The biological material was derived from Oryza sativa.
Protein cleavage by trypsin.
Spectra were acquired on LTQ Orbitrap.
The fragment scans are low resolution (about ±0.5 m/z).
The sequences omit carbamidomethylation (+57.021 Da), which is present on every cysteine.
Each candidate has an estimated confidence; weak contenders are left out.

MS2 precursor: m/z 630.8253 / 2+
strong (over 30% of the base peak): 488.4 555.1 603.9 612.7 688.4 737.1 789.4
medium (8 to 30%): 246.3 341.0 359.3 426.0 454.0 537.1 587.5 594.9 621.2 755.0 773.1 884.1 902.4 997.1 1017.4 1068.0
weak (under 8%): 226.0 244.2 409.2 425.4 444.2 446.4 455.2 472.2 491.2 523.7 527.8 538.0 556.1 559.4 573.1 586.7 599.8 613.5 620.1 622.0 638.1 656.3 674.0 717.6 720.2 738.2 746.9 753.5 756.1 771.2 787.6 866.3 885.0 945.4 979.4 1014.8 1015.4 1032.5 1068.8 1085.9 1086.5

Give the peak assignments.
789.4 y7
488.4 y4
688.4 y6
555.1 b5-H2O
587.5 y5
359.3 y3
454.0 b4-H2O
1017.4 y9
341.0 b3-H2O
902.4 b8 or y8
246.3 y2
573.1 b5
472.2 b4
444.2 a4
1015.4 b9
1086.5 b10
656.3 b6-H2O
226.0 b2-H2O
244.2 b2

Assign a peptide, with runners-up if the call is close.
ENDLTTVELAR
How sure: 0.99
Also possible: none

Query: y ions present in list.
y2, y3, y4, y5, y6, y7 and y9.

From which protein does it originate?
Cysteine proteinase inhibitor 2 (Os05g0494200, P20907), residues 67 to 77.

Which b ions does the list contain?
b2, b4, b5, b9 and b10.